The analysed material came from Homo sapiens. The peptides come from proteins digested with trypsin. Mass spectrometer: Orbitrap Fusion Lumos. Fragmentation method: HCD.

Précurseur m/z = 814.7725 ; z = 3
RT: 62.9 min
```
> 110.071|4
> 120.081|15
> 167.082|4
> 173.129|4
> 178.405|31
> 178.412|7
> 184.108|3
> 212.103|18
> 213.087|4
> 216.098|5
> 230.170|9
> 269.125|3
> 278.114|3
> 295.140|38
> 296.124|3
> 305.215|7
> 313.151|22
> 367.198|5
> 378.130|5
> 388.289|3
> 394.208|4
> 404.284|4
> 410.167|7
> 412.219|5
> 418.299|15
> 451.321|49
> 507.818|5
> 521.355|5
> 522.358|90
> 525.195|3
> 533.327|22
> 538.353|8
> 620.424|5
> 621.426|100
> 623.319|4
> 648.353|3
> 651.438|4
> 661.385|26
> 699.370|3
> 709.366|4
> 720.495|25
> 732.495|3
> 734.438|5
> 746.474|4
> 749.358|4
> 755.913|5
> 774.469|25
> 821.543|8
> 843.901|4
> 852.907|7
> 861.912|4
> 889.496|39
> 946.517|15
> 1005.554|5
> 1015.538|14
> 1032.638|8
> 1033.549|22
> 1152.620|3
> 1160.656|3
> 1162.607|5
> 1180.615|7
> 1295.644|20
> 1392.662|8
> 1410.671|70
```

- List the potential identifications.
  #1 (tmtpro)-LDQLDGSFDDPNTVVAK(tmtpro) | 0.99

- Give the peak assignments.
  451.321 y1, 522.358 y2, 621.426 y3, 720.495 y4, 821.543 y5, 1032.638 y7, 418.299 b1, 533.327 b2, 661.385 b3, 774.469 b4, 889.496 b5, 946.517 b6, 1033.549 b7, 1180.615 b8, 1295.644 b9, 1410.671 b10, 507.818 y7-H2O++, 1015.538 b7-H2O, 1162.607 b8-H2O, 1392.662 b10-H2O, 746.474 a4, 1005.554 a7, 1152.620 a8, 184.108 internal PN-CO, 212.103 internal PN, 213.087 internal DP, 216.098 internal NT, 295.140 internal PNT-H2O, 313.151 internal PNT, 378.130 internal FDD, 412.219 internal PNTV, 120.081 imm F, 305.215 tag ion

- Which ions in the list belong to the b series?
  b1, b2, b3, b4, b5, b6, b7, b8, b9 and b10.